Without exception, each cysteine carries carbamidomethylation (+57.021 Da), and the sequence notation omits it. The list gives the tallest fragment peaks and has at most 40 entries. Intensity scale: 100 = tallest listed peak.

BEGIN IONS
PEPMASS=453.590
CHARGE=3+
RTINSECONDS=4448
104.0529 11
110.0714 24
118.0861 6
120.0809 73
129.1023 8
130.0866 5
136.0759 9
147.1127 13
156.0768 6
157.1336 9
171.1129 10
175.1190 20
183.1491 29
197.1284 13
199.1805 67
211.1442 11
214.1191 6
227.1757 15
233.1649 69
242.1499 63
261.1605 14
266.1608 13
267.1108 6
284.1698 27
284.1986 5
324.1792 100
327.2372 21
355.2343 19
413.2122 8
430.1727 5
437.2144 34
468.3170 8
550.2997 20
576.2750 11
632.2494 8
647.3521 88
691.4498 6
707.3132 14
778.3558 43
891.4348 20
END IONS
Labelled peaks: 147.1127 = y1; 284.1698 = y2; 413.2122 = y3; 576.2750 = y4; 707.3132 = y5; 778.3558 = y6; 891.4348 = y7; 227.1757 = b2; 284.1986 = b3; 355.2343 = b4; 468.3170 = b5; 129.1023 = y1-H2O; 130.0866 = y1-NH3; 266.1608 = y2-H2O; 437.2144 = y7-H2O(2+); 199.1805 = a2; 327.2372 = a4; 242.1499 = int. LGA; 430.1727 = int. YEH; 104.0529 = M immonium; 110.0714 = H immonium; 136.0759 = Y immonium
Proposed peptides:
- ILGALIAMYEHK	confident, 99%
PTMs: none
Monoisotopic mass: 1357.7428 Da
Bond coverage: 10 of 11
Organism: Mus musculus
Measured neutral mass: 1357.748 Da
Termini: one end was not made by the enzyme
Residues the ladder does not order: none

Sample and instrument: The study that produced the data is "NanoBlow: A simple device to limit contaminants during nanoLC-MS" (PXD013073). The sample is from Mus musculus. Experimental condition: material: brain tryptic digest; dose: 100 ng peptide injected. Digestion was done with trypsin. Instrument: Q Exactive, HCD.